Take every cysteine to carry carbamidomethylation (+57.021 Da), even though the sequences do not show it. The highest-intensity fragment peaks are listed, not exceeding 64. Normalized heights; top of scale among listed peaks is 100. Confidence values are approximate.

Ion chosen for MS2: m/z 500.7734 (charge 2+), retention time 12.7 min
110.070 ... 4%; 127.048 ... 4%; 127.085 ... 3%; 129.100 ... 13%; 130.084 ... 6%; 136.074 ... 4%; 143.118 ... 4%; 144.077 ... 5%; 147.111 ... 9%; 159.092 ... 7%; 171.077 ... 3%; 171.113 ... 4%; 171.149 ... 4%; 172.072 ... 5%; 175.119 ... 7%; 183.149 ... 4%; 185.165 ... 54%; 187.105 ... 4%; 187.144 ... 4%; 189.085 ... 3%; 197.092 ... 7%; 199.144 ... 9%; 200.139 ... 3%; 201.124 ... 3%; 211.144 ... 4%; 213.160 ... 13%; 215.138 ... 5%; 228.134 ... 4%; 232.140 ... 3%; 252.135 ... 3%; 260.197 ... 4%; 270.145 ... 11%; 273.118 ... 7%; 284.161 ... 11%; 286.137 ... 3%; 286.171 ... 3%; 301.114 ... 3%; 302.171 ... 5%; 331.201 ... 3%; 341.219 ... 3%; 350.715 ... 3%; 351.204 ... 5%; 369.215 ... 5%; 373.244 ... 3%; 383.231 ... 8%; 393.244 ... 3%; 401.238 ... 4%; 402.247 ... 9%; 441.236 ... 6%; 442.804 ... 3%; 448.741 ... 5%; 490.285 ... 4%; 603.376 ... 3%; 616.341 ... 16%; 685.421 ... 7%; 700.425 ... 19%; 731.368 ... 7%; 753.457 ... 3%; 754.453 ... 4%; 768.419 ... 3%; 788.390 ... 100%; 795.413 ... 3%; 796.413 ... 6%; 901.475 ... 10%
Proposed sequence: VIGDDVAVGR
Reliability: confident
Other contenders: none
Mods: none
Molecular formula: C42H73N13O15
Theoretical neutral mass: 999.5349 Da
Matched intensity: 47%
Bond coverage: 7 of 9
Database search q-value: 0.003
Source protein: Dihydroxyacetone kinase 1 (DAK1, P54838)
Measured neutral mass: 999.532 Da
Assignments:
IG-CO internal: 143.118
IG internal: 171.113
y1: 175.119
a2: 185.165
b2: 213.160
AVG internal: 228.134
y2: 232.140
IGD internal: 286.137
y4: 402.247
y6: 616.341
y7: 731.368
y8: 788.390
y9: 901.475

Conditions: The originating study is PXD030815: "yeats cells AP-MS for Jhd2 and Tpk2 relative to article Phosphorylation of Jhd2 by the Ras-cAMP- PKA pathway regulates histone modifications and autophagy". The sample originates from Saccharomyces cerevisiae. Conditions of this sample: material: affinity-purified protein complexes from cell lysate; medium: YPD rich medium; time: grown to OD600 1.0; extract: anti-FLAG or IgG bead affinity purification, on-bead trypsin digest. Enzyme used for proteolysis: trypsin. Acquired on Q Exactive HF with HCD.